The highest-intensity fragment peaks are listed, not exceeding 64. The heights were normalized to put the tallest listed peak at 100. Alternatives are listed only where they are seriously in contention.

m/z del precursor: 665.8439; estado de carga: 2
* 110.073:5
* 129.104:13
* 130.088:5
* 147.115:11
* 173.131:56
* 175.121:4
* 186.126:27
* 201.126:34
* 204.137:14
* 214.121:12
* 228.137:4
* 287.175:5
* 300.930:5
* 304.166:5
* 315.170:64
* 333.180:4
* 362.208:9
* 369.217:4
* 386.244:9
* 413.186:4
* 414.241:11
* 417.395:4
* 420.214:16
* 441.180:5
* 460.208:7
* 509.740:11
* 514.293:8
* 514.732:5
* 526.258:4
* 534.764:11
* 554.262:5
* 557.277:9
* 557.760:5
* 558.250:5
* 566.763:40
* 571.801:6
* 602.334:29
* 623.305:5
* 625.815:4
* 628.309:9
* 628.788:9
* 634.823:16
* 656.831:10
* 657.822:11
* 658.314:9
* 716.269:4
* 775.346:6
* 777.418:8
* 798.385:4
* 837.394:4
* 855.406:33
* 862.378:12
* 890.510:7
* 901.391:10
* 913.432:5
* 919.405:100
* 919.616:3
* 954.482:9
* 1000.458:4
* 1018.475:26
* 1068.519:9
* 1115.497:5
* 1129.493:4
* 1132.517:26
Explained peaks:
147.115  y(1)+
362.208  y(3)+
777.418  y(7)+
890.510  y(8)+
514.293  y(9)++
571.801  y(10)++
441.180  b(4)+
554.262  b(5)+
129.104  y(1)-H2O+
130.088  y(1)-NH3+
413.186  a(4)+
656.831  parent-H2O++
110.073  immonium H
Ranking:
* TSDHLNTTVSQK 90%
Molecular formula: C54H91N17O22
Calculated mass: 1329.6525 Da
Looks chimeric with: SLNVGSM[Oxidation]AHSEGK (2+), giving b(2)+ 201.126, y(2)+ 204.137, b(3)+ 315.170, y(3)+ 333.180, b(4)+ 414.241, y(4)+ 420.214, y(5)+ 557.277, y(6)+ 628.309, y(7)+ 775.346, y(8)+ 862.378, b(9)+ 913.432, y(9)+ 919.405, y(10)+ 1018.475, y(11)+ 1132.517

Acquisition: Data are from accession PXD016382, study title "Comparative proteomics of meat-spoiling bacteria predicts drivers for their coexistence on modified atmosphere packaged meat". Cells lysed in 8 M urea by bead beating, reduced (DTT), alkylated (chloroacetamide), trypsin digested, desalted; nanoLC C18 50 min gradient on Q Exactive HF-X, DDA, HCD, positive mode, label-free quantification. Experimental condition: material: bacterial cells; medium: meat simulation medium; time: exponential growth phase. enzyme=trypsin. Instrument and fragmentation method: Q Exactive HF-X, HCD.